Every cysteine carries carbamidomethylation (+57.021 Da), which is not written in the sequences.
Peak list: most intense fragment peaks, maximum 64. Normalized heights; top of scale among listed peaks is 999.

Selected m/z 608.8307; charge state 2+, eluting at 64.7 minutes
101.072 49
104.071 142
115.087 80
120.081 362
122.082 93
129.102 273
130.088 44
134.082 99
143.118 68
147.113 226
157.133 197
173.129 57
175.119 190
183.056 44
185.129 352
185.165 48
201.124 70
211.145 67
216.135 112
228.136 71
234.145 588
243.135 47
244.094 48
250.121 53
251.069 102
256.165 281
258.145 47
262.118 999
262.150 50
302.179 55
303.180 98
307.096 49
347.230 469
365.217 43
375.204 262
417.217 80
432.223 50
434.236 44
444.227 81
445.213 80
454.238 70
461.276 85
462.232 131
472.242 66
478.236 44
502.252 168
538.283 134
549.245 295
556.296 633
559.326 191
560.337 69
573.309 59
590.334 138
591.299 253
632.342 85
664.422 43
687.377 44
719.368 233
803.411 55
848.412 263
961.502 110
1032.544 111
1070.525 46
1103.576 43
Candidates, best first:
1) LAALESSIEQR	0.99
PTMs: none; Formula: C51H89N15O19; Calculated monoisotopic mass: 1215.6459 Da; Mass error: +0.8 ppm; Matched intensity: 22%; Backbone bonds with an ion: 9 of 10; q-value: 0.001; Source protein: Serine/threonine-protein kinase SMG1 (SMG1, Q96Q15); Residues: 3250-3260; Species: Homo sapiens; Measured neutral mass: 1215.647 Da; Residues the ladder does not order: S7-I8
Peak identities:
* 101.072 = imm. Q
* 157.133 = a2
* 175.119 = y1
* 185.129 = b2
* 256.165 = b3
* 303.180 = y2
* 432.223 = y3
* 472.242 = y8-H2O²⁺
* 632.342 = y5
* 719.368 = y6
* 848.412 = y7
* 961.502 = y8
* 1032.544 = y9
* 1103.576 = y10

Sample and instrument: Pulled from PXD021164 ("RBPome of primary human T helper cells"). The sample was prepared from Homo sapiens. The sample: material: CD4+ T helper cells (TH0 culture); treatment: UV crosslinking; extract: oligo-dT RNA interactome capture eluate, RNase treated. The protein sample was treated with trypsin for digestion. For these measurements the instrument was Q Exactive HF and fragmentation was done by HCD.